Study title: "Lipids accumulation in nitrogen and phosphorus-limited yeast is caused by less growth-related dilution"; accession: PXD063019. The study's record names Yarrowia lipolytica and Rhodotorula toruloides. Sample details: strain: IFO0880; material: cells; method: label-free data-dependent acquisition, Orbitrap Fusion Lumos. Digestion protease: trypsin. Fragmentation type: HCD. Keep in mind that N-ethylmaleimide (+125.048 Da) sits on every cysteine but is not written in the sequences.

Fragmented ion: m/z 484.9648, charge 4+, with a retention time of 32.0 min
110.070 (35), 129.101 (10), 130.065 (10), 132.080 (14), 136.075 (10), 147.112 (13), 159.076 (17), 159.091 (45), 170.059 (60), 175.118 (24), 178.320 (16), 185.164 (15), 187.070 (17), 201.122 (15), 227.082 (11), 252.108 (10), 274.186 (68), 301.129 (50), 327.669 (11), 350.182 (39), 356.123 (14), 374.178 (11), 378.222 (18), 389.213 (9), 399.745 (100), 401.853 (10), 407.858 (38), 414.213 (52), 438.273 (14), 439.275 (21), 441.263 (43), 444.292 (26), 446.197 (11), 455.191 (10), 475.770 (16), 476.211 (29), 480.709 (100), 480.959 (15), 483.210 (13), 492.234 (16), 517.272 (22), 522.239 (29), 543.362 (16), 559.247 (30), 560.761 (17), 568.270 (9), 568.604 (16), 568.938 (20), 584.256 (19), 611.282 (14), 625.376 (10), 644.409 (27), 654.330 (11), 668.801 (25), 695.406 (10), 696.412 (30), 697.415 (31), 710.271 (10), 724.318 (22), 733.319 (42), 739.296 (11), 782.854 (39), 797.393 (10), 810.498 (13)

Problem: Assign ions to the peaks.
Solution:
y1 +R: 175.12
y2 +V: 274.19
y3 +D: 389.21
y4 +Q: 517.27
y5 +H: 654.33
y5^2: 327.67
y8^2 +DVD: 492.23
y9^2 +H: 560.76
y9^3: 374.18
y10^2 +T: 611.28
y10^3: 407.86
y11^2 +D: 668.80
y11^3: 446.20
y12^2 +E: 733.32
y13^2 +V: 782.85
y13^3: 522.24
y15^3 +GE: 584.26
y12-H2O^2: 724.32
parent-NH3^4: 480.71
Imm-H: 110.07
Imm-W: 159.09
parent-NH3^4 iso1: 480.96

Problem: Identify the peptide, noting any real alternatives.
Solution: WGEVEDTHDVDHQDVR, probability 99%

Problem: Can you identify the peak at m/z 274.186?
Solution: The signal at m/z 274.186 is annotated y2: the last 2 residues (VR), charge 1+.